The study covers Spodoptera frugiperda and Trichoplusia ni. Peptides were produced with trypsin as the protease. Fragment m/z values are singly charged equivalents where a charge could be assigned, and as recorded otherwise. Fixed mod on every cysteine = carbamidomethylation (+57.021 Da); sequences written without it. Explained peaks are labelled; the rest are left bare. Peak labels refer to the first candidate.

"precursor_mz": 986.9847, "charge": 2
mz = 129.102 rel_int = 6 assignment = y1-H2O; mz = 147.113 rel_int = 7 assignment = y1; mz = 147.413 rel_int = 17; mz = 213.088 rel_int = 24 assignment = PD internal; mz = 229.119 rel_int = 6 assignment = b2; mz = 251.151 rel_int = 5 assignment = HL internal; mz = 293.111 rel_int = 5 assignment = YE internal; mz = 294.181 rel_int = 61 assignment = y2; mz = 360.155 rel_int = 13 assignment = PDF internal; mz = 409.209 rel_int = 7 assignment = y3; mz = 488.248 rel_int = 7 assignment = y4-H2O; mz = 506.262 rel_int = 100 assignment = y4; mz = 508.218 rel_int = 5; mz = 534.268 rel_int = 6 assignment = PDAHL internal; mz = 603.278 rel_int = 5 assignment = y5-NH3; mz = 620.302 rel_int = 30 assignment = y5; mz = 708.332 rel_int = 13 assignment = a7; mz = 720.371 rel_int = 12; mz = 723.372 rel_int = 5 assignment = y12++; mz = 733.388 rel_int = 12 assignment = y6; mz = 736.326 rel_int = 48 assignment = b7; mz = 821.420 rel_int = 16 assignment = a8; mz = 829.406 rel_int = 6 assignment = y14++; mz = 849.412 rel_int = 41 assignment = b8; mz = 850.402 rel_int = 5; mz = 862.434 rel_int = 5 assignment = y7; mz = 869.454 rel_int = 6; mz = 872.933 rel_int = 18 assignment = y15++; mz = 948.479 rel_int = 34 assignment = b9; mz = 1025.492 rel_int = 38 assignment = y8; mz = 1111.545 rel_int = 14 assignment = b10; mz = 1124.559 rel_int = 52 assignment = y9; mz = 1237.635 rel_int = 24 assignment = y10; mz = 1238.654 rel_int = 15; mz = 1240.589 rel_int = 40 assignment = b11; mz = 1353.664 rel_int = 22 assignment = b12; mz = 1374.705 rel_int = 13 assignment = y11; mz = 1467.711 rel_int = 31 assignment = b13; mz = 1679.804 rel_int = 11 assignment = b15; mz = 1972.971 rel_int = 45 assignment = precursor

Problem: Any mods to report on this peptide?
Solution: Negative.

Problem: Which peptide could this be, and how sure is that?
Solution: LDSPDAHLVYELNPDFK [0.99]

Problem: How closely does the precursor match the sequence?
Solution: Error -1.5 ppm vs. calculated m/z 986.9862.

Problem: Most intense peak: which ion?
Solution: mz=506.262; ion=y4; description=the last 4 residues (PDFK), charge 1+

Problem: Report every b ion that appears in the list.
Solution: b2, b7, b8, b9, b10, b11, b12, b13 and b15.